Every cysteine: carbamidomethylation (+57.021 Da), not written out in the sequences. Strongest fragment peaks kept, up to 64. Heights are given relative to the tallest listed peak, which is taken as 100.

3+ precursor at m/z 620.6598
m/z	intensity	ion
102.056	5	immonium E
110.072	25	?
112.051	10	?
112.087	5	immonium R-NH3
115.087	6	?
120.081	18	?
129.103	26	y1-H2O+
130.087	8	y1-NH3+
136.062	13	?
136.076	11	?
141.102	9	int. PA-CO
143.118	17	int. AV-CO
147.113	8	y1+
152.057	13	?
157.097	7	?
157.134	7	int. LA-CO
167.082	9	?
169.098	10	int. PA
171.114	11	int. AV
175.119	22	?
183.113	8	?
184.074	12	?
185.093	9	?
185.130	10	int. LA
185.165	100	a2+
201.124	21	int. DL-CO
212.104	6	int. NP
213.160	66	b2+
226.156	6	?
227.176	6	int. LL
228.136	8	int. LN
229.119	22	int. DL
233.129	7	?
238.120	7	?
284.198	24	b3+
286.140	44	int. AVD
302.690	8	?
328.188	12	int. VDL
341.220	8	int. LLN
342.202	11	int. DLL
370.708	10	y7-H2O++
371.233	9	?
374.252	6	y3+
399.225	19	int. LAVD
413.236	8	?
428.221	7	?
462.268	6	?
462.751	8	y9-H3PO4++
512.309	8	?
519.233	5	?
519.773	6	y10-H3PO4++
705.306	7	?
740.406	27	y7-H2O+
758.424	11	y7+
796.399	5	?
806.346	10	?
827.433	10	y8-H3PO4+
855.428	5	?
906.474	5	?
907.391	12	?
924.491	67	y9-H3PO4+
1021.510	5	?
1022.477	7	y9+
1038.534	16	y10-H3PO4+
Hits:
1) VLAVDLLNPS[Phospho]PASEARK (possible)
2) VLAVDLLNPSPAS[Phospho]EARK (possible)

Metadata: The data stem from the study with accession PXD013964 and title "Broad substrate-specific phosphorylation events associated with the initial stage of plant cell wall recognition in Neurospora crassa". In terms of species, the sample is from Neurospora crassa. Run on Q Exactive.